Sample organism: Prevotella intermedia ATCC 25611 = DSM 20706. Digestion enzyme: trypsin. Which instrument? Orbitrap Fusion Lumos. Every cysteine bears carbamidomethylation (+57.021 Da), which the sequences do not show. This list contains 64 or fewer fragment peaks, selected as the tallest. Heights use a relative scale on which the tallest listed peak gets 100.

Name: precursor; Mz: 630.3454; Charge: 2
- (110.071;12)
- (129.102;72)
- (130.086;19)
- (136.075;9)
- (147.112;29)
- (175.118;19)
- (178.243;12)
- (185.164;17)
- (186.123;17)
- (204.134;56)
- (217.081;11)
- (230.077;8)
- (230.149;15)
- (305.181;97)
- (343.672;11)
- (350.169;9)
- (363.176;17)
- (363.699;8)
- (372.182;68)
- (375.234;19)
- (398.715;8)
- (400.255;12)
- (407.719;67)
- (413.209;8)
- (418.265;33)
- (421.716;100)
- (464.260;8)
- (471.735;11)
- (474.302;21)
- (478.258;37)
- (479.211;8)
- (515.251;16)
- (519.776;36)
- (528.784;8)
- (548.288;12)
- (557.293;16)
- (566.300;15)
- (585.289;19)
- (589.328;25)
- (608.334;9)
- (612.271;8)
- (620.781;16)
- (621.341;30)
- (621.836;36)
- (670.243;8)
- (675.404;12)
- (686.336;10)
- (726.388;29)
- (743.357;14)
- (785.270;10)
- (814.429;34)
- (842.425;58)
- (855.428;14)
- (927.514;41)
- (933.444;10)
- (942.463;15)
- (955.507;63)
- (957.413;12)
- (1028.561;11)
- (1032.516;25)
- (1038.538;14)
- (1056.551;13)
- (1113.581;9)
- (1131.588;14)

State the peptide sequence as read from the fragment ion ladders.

The precursor sits at m/z 630.3454 with charge 2+, so the neutral mass is 1258.676 Da.

y series | from C-terminus | start H2O + H+ (19.018):
y1 147.112: +128.094 = K
y2 204.134: +57.022 = G
y3 305.181: +101.047 = T
y4 418.265: +113.084 = L/I
y 675.404: +257.139 = a gap (could be E + K, or R + T, in either order)
From the end of the y ladder to the whole peptide (MH+): 584.28 = a gap, not read here

Here is the b series, read from the N-terminus and starting from a proton (1.007):
b 585.289: +584.282 = a gap, not read here
b 686.336: +101.047 = T
b 743.357: +57.021 = G
b 842.425: +99.068 = V
b 955.507: +113.082 = L/I
b 1056.551: +101.044 = T
b 1113.581: +57.030 = G
(MH+ - H2O) less the final b ion: 128.09 = K

That gives <584.282>TGVLTGK; these steps do not settle the rest. Mass does not tell L from I, so L stands for either.

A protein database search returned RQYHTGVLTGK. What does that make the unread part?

RQYH accounts for the 584.282 gap (calc. 584.282).
Peptide mass: 1258.678 Da (calculated).

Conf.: secure, 99%
Explained peaks:
- 110.071: imm(H)
- 129.102: y1-H2O
- 130.086: y1-NH3
- 136.075: imm(Y)
- 147.112: y1
- 186.123: y2-H2O
- 204.134: y2
- 305.181: y3
- 343.672: b5++
- 363.176: b6-H2O++
- 372.182: b6++
- 400.255: y4-H2O
- 418.265: y4
- 421.716: b7++
- 478.258: b8++
- 519.776: b9-H2O++
- 528.784: b9++
- 548.288: b10-H2O++
- 557.293: b10++
- 585.289: b4
- 621.341: prec-H2O++
- 621.836: prec-NH3++
- 675.404: y7
- 686.336: b5
- 743.357: b6
- 814.429: a7
- 842.425: b7
- 927.514: a8
- 955.507: b8
- 1028.561: a9
- 1038.538: b9-H2O
- 1056.551: b9
- 1113.581: b10